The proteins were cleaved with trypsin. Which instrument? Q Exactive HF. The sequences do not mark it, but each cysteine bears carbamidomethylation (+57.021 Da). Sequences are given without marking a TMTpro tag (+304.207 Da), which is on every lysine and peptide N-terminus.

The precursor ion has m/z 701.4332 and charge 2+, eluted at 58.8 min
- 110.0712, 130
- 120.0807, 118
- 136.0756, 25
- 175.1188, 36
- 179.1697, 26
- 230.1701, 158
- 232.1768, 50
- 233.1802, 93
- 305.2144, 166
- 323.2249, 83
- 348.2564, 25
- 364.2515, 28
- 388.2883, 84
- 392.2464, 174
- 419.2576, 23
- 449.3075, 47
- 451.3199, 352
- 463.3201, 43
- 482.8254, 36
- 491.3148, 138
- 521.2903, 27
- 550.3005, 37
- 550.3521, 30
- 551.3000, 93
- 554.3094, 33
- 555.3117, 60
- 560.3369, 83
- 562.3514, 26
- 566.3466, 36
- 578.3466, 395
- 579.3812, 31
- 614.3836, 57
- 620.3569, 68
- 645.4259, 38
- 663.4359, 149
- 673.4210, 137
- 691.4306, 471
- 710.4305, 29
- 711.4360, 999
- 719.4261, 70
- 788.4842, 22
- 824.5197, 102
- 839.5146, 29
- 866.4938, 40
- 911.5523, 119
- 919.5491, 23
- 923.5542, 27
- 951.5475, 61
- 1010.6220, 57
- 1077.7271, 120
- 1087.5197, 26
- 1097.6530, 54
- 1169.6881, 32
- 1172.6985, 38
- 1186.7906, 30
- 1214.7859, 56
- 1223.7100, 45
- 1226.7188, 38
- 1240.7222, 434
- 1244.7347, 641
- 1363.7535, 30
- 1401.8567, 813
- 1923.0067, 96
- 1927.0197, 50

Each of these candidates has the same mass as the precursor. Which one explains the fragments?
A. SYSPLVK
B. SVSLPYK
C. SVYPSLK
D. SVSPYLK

The answer is B, SVSLPYK. b and y ions matched to peaks: 5 for A, 12 for B, 6 for C and 8 for D.

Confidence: firm
Assignments:
y1	451.32
y2	614.38
y3	711.44
y4	824.52
y5	911.55
y6	1010.62
b1	392.25
b2	491.31
b3	578.35
b4	691.43
b5	788.48
b6	951.55
b3-18	560.34
b4-18	673.42
a1	364.25
a2	463.32
a3	550.35
a4	663.44
a6	923.55
prec	1401.86
imm. Y	136.08
intact tag	305.21